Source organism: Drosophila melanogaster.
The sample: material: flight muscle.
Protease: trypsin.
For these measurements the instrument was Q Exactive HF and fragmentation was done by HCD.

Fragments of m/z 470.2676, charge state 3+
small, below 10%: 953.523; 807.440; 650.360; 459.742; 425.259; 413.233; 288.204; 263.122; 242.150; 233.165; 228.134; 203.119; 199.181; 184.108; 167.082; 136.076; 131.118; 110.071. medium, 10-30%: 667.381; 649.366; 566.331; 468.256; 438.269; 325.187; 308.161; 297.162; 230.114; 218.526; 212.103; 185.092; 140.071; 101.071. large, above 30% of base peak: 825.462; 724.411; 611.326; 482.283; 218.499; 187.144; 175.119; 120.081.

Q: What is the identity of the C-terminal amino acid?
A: Residue: arginine (R).

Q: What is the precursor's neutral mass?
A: (m/z − 1.00728) × 3 = 1407.781 Da.

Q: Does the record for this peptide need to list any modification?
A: No modification to report.

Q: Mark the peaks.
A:
101.07 → a(1)
110.07 → Imm-H
175.12 → y(1)
212.10 → b(2)-H2O
230.11 → b(2)
242.15 → int. LQ
288.20 → y(2)
297.16 → y(5)-H2O(2+)
325.19 → b(3)-H2O
413.23 → y(7)(2+)
425.26 → y(3)
438.27 → b(4)-H2O
468.26 → y(8)-H2O(2+)
482.28 → y(4)
566.33 → b(5)-H2O
611.33 → y(5)
667.38 → b(6)-H2O
724.41 → y(6)
807.44 → y(7)-H2O
825.46 → y(7)
953.52 → y(8)

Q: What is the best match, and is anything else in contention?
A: QTILQTLEGHLR - secure, 99%

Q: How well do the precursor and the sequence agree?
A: Theoretical m/z = 470.2684, thus error = -1.7 ppm.

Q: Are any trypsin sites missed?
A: None present.